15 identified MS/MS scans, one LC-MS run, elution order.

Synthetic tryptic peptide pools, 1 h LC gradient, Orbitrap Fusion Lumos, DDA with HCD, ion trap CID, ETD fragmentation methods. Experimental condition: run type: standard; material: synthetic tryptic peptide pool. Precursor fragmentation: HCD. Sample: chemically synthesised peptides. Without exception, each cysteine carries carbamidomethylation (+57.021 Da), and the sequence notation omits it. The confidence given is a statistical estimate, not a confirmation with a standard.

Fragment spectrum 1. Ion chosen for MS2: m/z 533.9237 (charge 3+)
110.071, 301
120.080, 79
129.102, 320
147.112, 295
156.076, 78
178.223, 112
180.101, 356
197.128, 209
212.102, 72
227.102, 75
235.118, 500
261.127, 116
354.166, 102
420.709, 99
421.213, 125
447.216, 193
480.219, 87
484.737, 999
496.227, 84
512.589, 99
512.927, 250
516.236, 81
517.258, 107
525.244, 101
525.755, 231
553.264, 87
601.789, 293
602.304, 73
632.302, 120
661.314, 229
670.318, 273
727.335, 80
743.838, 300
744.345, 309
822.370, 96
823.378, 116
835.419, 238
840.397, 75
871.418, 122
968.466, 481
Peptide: IM(ox)HPHPPQEPSADK, very high, 99%
Mods: oxidation on M2
Explained intensity: 70%
Measured neutral mass: 1598.749 Da
Peptide ends: one end was not made by the enzyme
Peak labels: 110.071 = immonium H, 129.102 = y1-H2O+, 147.112 = y1+, 197.128 = b2-CH4SO+, 227.102 = internal-EP, 235.118 = internal-HP, 261.127 = b2+, 447.216 = y12+++, 484.737 = y9++, 496.227 = y13+++, 512.589 = prec-CH4SO+++, 517.258 = y5+, 553.264 = y10++, 601.789 = y11++, 632.302 = b5+, 661.314 = b12-NH3++, 670.318 = y12++, 727.335 = b13++, 743.838 = y13++, 744.345 = y13++ iso1, 871.418 = y8+, 968.466 = y9+

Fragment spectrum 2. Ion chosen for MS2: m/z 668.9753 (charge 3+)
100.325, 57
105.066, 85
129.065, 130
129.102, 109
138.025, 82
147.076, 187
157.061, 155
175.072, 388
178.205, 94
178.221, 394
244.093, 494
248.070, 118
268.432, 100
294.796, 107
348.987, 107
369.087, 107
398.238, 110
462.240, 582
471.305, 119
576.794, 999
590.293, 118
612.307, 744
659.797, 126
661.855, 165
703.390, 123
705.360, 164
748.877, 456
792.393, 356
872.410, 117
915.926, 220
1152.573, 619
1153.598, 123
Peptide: SSSCSSSVAPSQHLQPM(ox)AK, very high, 99%
Mods: oxidation on M17
Explained intensity: 79%
Measured neutral mass: 2003.904 Da
Peptide ends: one end was not made by the enzyme
Peak labels: 129.102 = y1-H2O+, 147.076 = a2+, 157.061 = b2-H2O+, 175.072 = b2+, 244.093 = b3-H2O+, 248.070 = internal-SC, 398.238 = y4-CH4SO+, 462.240 = y4+, 576.794 = y10++, 590.293 = y5+, 612.307 = y11++, 661.855 = y12++, 703.390 = y6+, 705.360 = y13++, 748.877 = y14++, 792.393 = y15++, 872.410 = y16++, 915.926 = y17++, 1152.573 = y10+

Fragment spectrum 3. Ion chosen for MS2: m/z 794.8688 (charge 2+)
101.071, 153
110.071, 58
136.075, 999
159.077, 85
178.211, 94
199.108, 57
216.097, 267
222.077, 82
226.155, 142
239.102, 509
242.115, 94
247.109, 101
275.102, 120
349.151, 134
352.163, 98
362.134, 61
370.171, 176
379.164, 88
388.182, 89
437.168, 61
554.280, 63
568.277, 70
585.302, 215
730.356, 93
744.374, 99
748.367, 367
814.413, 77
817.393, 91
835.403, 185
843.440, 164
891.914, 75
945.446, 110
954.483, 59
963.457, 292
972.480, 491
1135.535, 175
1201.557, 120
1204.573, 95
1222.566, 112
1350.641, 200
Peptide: GTTGAPKMVEYSQYG, very high, 99%
Mods: none
Explained intensity: 75%
Measured neutral mass: 1587.723 Da
Peptide ends: one end was not made by the enzyme
Peak labels: 101.071 = immonium Q, 136.075 = immonium Y, 159.077 = b2+, 216.097 = internal-SQ, 226.155 = internal-PK, 239.102 = y2+, 242.115 = b3-H2O+, 349.151 = y3-H2O+, 370.171 = b5-H2O+, 379.164 = internal-YSQ, 388.182 = b5+, 437.168 = y4-NH3+, 568.277 = b11++, 585.302 = internal-PKMVE, 744.374 = b8+, 748.367 = internal-PKMVEY, 843.440 = b9+, 954.483 = b10-H2O+, 972.480 = b10+, 1135.535 = b11+, 1201.557 = y10+, 1204.573 = b12-H2O+, 1222.566 = b12+, 1350.641 = b13+

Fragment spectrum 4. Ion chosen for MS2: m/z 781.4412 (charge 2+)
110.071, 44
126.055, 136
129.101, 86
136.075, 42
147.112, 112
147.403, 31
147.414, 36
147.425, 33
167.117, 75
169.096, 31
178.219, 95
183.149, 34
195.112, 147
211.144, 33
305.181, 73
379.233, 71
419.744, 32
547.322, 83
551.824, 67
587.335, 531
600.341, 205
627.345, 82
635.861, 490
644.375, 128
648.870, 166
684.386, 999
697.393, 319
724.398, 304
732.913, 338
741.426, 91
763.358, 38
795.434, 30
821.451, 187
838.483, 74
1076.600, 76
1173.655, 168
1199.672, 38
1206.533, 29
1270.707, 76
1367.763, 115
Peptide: PPPPPLAAPPPPGASAK, very high, 99%
Mods: none
Explained intensity: 74%
Measured neutral mass: 1560.868 Da
Peptide ends: one end was not made by the enzyme
Peak labels: 129.101 = y1-H2O+, 147.112 = y1+, 167.117 = a2+, 169.096 = internal-AP, 183.149 = internal-PL-CO, 195.112 = b2+, 211.144 = internal-PL, 305.181 = y3+, 379.233 = internal-PPLA, 547.322 = internal-PPPLAA, 587.335 = y13++, 627.345 = y7+, 635.861 = y14++, 684.386 = y15++, 724.398 = y8+, 732.913 = y16++, 741.426 = b8+, 821.451 = y9+, 838.483 = b9+, 1076.600 = y12+, 1173.655 = y13+, 1270.707 = y14+, 1367.763 = y15+

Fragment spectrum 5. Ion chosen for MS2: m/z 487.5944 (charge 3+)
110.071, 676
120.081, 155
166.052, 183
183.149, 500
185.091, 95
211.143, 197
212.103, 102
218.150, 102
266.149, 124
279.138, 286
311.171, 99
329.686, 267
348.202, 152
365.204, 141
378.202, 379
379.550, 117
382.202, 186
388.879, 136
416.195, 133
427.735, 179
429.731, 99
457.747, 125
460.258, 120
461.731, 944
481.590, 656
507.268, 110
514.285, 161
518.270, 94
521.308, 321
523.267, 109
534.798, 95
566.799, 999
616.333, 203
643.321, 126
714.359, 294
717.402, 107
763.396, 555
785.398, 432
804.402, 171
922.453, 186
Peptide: QTVPIHAANLHIM(ox), very high, 99%
Mods: oxidation on M13
Explained intensity: 78%
Measured neutral mass: 1459.761 Da
Peptide ends: one end was not made by the enzyme
Peak labels: 110.071 = immonium H, 166.052 = y1+, 183.149 = internal-PI-CO, 211.143 = internal-PI, 212.103 = b2-H2O+, 279.138 = y2+, 311.171 = b3-H2O+, 329.686 = b6-H2O++, 348.202 = internal-PIH, 365.204 = b7-H2O++, 378.202 = y10+++, 416.195 = y3+, 429.731 = y8-CH4SO++, 457.747 = b9-H2O++, 461.731 = y8++, 481.590 = prec-H2O+++, 514.285 = b10-H2O++, 518.270 = y9++, 521.308 = b5-H2O+, 534.798 = y10-CH4SO++, 566.799 = y10++, 616.333 = y11++, 643.321 = y5+, 714.359 = y6+, 785.398 = y7+, 922.453 = y8+

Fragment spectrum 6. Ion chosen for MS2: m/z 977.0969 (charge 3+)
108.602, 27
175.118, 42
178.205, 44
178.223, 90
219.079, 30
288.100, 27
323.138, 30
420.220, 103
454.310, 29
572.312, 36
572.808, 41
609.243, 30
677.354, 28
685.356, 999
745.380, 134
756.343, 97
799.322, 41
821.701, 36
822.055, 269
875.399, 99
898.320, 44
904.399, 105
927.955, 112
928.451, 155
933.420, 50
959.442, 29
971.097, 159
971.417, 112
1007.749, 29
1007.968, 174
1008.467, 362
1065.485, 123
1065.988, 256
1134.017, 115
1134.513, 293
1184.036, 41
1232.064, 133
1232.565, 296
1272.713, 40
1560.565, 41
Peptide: MSSCPVHDCPSWDPERLEPVETGSR picked at isotope +1, very high, 99%
Mods: only the fixed ones
Explained intensity: 77%
Measured neutral mass: 2928.269 Da (M+1 peak)
Peak labels: 175.118 = y1+, 219.079 = b2+, 288.100 = b3-H2O+, 420.220 = y4+, 572.312 = y10++, 572.808 = y10++ iso1, 609.243 = internal-PVHDC, 685.356 = y12++, 745.380 = y7+, 799.322 = b7+, 927.955 = y16++, 928.451 = y16++ iso1, 971.097 = prec-NH3+++, 971.417 = prec-NH3+++ iso1, 1007.968 = y17++, 1008.467 = y17++ iso1, 1065.485 = y18++, 1065.988 = y18++ iso1, 1134.017 = y19++, 1134.513 = y19++ iso1, 1232.064 = y21++, 1232.565 = y21++ iso1

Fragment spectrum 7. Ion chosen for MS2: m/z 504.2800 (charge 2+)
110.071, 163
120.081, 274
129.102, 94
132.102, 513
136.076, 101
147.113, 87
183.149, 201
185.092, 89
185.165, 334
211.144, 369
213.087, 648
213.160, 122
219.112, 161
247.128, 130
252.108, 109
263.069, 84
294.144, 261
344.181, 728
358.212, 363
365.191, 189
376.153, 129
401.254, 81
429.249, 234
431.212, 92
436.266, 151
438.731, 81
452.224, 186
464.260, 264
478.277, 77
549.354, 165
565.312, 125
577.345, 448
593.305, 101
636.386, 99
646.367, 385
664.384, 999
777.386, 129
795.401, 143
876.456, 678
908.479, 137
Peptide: VLNHLSPDL, very high, 99%
Mods: none
Explained intensity: 73%
Measured neutral mass: 1006.545 Da
Peptide ends: one end was not made by the enzyme
Peak labels: 110.071 = immonium H, 132.102 = y1+, 185.092 = internal-SP, 185.165 = a2+, 213.087 = internal-PD, 213.160 = b2+, 247.128 = y2+, 252.108 = internal-NH, 344.181 = y3+, 365.191 = internal-LNH, 431.212 = y4+, 436.266 = a4+, 438.731 = b8++, 452.224 = internal-NHLS, 464.260 = b4+, 478.277 = internal-LNHL, 549.354 = a5+, 577.345 = b5+, 636.386 = a6+, 646.367 = b6-H2O+, 664.384 = b6+, 777.386 = y7-H2O+, 795.401 = y7+, 876.456 = b8+, 908.479 = y8+

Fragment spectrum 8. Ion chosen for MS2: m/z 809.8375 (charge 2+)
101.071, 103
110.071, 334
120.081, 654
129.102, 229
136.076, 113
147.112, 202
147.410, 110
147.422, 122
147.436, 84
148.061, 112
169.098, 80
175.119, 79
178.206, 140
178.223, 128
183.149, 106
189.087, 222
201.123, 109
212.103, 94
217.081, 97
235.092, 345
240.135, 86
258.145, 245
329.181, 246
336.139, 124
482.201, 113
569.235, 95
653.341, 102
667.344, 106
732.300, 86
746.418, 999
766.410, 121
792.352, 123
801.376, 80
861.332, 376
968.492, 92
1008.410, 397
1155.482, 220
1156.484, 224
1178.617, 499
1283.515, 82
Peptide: SEGAHSYEFFQTSE, very high, 99%
Mods: none
Explained intensity: 47%
Measured neutral mass: 1617.660 Da
Peptide ends: one end was not made by the enzyme
Peak labels: 101.071 = immonium Q, 110.071 = immonium H, 120.081 = immonium F, 136.076 = immonium Y, 148.061 = y1+, 189.087 = a2+, 217.081 = b2+, 235.092 = y2+, 336.139 = y3+, 482.201 = b5+, 569.235 = b6+, 732.300 = b7+, 861.332 = b8+, 1008.410 = b9+, 1155.482 = b10+, 1156.484 = b10+ iso1, 1283.515 = b11+

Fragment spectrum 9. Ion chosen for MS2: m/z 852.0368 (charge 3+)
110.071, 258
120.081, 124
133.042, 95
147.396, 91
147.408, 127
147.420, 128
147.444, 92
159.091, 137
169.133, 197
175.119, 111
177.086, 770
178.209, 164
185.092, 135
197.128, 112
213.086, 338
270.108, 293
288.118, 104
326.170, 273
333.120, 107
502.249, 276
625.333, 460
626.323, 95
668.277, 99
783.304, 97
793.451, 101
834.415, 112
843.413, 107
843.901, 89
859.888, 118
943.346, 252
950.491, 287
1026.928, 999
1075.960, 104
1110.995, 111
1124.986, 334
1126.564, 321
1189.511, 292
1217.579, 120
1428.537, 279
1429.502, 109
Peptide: SSCPVHDCPSWDPERLEPVETG, high, 90%
Mods: only the fixed ones
Explained intensity: 69%
Measured neutral mass: 2553.089 Da
Peptide ends: one end was not made by the enzyme
Peak labels: 110.071 = immonium H, 133.042 = immonium C(cam), 159.091 = immonium W, 169.133 = internal-PV-CO, 177.086 = y2+, 185.092 = internal-PS, 197.128 = internal-PV, 213.086 = internal-DP, 288.118 = y3-H2O+, 326.170 = internal-EPV, 502.249 = y5+, 625.333 = internal-PERLE, 668.277 = b6+, 783.304 = b7+, 943.346 = b8+, 1026.928 = b17++, 1124.986 = b19++, 1126.564 = y10+, 1189.511 = b20++, 1428.537 = b12+

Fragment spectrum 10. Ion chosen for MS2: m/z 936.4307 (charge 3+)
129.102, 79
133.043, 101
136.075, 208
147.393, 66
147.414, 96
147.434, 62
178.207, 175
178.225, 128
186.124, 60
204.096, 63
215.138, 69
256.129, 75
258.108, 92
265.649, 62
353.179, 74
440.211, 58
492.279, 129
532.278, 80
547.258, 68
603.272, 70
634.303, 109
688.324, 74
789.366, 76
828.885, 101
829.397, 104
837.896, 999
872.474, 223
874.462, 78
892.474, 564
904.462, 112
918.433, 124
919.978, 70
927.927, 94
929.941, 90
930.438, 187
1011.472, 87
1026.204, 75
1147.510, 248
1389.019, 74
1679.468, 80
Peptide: QEICPASYPSPPGYIFDNTNSQGHK, high, 90%
Mods: only the fixed ones
Explained intensity: 48%
Measured neutral mass: 2806.270 Da
Peak labels: 129.102 = y1-H2O+, 133.043 = immonium C(cam), 136.075 = immonium Y, 256.129 = internal-PAS, 258.108 = b2+, 353.179 = b3-H2O+, 603.272 = internal-PASYPS, 789.366 = y14++, 828.885 = y15-H2O++, 829.397 = y15-H2O++ iso1, 837.896 = y15++, 929.941 = y17++, 930.438 = y17++ iso1, 1011.472 = y18++, 1147.510 = y10+

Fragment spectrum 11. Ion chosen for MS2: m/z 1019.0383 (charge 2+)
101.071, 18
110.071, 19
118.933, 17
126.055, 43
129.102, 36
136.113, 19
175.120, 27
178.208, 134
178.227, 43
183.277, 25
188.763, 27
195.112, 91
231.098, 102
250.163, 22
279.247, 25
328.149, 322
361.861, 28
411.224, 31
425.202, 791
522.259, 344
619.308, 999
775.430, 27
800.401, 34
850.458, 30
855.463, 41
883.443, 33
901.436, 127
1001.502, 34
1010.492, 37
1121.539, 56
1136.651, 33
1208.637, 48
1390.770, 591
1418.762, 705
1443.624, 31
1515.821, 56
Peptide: SLNERAETPPLPIPPPPPD, high, 90%
Mods: none
Explained intensity: 85%
Measured neutral mass: 2036.062 Da
Peptide ends: one end was not made by the enzyme
Peak labels: 195.112 = internal-PP, 231.098 = y2+, 328.149 = y3+, 425.202 = y4+, 522.259 = y5+, 619.308 = y6+, 800.401 = b7+, 855.463 = b16++, 901.436 = b8+, 1136.651 = y11+, 1208.637 = b11+, 1390.770 = a13+, 1418.762 = b13+, 1515.821 = b14+

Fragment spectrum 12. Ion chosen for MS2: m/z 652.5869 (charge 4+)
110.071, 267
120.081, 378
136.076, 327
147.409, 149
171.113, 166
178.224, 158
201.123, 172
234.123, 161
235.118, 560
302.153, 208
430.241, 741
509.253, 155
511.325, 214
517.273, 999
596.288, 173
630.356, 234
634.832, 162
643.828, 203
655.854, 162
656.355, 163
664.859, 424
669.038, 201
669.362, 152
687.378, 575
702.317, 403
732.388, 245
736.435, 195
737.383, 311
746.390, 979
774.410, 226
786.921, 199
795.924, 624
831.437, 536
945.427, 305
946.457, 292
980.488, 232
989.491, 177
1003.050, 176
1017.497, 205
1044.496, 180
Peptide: HPSTLQLPHLGFYVAN(deam)GSGLSPSAR, high, 90%
Mods: deamidation on N16
Explained intensity: 75%
Measured neutral mass: 2606.318 Da
Peak labels: 110.071 = immonium H, 120.081 = immonium F, 136.076 = immonium Y, 171.113 = internal-LG, 201.123 = internal-LS, 235.118 = b2+, 430.241 = y4+, 509.253 = y11++, 517.273 = y5+, 630.356 = y6+, 655.854 = b12-H2O++, 656.355 = b12-H2O++ iso1, 664.859 = b12++, 669.362 = y7-H2O+, 687.378 = y7+, 737.383 = b13-H2O++, 746.390 = b13++, 774.410 = y8+, 786.921 = b14-H2O++, 795.924 = b14++, 831.437 = y9+, 946.457 = y10+, 980.488 = b19-H2O++, 989.491 = b19++, 1017.497 = y11+

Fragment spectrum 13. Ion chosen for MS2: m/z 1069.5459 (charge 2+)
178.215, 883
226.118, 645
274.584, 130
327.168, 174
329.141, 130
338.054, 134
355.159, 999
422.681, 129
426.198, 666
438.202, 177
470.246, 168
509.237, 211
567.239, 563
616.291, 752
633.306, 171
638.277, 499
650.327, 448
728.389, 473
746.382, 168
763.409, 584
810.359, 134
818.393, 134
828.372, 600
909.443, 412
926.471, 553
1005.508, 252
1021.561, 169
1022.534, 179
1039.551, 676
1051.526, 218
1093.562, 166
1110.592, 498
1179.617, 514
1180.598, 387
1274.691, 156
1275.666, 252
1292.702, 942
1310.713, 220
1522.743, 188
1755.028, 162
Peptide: QAEIAHLYIASLPDPQEATA, high, 90%
Mods: none
Explained intensity: 76%
Measured neutral mass: 2137.077 Da
Peptide ends: one end was not made by the enzyme
Peak labels: 226.118 = internal-PQ, 329.141 = b3+, 355.159 = internal-PQE, 426.198 = internal-PQEA, 438.202 = internal-PDPQ, 567.239 = internal-PDPQE, 616.291 = y6+, 633.306 = b6-NH3+, 638.277 = internal-PDPQEA, 650.327 = b6+, 746.382 = b7-NH3+, 763.409 = b7+, 810.359 = y8-H2O+, 828.372 = y8+, 909.443 = b8-NH3+, 926.471 = b8+, 1005.508 = y19++, 1022.534 = b9-NH3+, 1039.551 = b9+, 1093.562 = b10-NH3+, 1110.592 = b10+, 1179.617 = b11-H2O+, 1180.598 = b11-NH3+, 1292.702 = b12-H2O+, 1310.713 = b12+

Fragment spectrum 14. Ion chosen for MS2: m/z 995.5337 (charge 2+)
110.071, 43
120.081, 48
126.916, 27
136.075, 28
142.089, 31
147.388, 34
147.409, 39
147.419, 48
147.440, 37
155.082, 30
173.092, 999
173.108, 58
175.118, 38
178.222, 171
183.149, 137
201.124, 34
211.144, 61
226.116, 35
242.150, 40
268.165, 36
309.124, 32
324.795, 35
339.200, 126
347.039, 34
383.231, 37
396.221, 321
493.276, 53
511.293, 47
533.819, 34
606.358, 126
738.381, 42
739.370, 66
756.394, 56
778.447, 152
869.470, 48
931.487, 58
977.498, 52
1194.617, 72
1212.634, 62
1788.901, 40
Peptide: LQGQESILGQGTPGLQPLPG, high, 90%
Mods: none
Explained intensity: 74%
Measured neutral mass: 1989.053 Da
Peptide ends: one end was not made by the enzyme
Peak labels: 155.082 = y2-H2O+, 173.092 = y2+, 183.149 = internal-PL-CO, 201.124 = internal-SI, 211.144 = internal-PL, 226.116 = internal-QP, 242.150 = b2+, 268.165 = y3-H2O+, 339.200 = internal-LQP, 383.231 = y4+, 396.221 = internal-PGLQ, 493.276 = internal-PGLQP, 511.293 = y5+, 606.358 = internal-PGLQPL, 738.381 = b7-H2O+, 739.370 = b7-NH3+, 756.394 = b7+, 778.447 = y8+, 869.470 = b8+, 1194.617 = b12-H2O+, 1212.634 = b12+

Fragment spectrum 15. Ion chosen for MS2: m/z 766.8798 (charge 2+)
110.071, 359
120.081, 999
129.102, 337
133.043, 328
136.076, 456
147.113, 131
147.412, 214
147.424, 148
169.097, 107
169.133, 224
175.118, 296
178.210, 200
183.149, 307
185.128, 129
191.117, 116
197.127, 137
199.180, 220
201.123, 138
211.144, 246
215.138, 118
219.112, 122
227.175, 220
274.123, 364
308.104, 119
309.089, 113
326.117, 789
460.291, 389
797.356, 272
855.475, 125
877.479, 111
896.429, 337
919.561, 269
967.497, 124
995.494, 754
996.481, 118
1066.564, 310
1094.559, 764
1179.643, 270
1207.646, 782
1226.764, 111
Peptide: FAYGRSDVVVLCF, very high, 99%
Mods: only the fixed ones
Explained intensity: 60%
Measured neutral mass: 1531.745 Da
Peptide ends: one end was not made by the enzyme
Peak labels: 120.081 = immonium F, 133.043 = immonium C(cam), 136.076 = immonium Y, 191.117 = a2+, 219.112 = b2+, 274.123 = internal-LC, 308.104 = y2-H2O+, 326.117 = y2+, 797.356 = b7+, 896.429 = b8+, 967.497 = a9+, 995.494 = b9+, 996.481 = b9+ iso1, 1066.564 = a10+, 1094.559 = b10+, 1179.643 = a11+, 1207.646 = b11+